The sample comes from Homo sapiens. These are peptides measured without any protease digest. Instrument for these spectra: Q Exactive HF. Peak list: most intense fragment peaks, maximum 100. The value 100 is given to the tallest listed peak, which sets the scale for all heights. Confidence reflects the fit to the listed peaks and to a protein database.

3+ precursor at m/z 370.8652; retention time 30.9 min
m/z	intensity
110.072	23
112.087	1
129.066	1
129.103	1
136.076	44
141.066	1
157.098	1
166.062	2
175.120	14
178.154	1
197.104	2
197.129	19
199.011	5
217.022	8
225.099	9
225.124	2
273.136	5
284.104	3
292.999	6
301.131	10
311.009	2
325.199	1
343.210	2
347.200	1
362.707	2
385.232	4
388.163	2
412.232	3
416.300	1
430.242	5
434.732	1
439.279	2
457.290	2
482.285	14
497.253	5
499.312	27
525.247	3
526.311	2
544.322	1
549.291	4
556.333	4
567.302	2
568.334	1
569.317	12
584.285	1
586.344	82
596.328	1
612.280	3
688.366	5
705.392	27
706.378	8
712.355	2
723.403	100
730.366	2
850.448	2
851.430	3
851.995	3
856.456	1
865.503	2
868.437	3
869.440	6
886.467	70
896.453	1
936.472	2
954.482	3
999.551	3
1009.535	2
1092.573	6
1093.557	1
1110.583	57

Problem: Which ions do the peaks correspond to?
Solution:
y1+ +R 175.120
y4+ +PAR 499.312
y5+ +S 586.344
y6+ +H 723.403
y7+ +Y 886.467
y8+ +L 999.551
b2+ +(pyro)-QL 225.124
b4+ +YH 525.247
b5+ +S 612.280
b8+ +PAR 936.472
y3-NH3+ 385.232
y4-NH3+ 482.285
y5-H2O+ 568.334
y5-NH3+ 569.317
y6-H2O+ 705.392
y6-NH3+ 706.378
y7-NH3+ 869.440
y7-H2O++ 434.732
a2+ 197.129
a4+ 497.253
a5+ 584.285
parent+ 1110.583
internal HS-CO 197.104
internal HS 225.099
internal YH-CO 273.136
internal YH 301.131
internal PAR 325.199
internal YHS 388.163
internal SPAR 412.232
Imm-H 110.072
Imm-R-NH3 112.087
Imm-Y 136.076

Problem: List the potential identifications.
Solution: (pyro)-QLYHSPARR, 0.99

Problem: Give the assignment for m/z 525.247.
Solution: Ion b4+ is the peak at m/z 525.247: the first 4 residues (QLYH), charge 1+.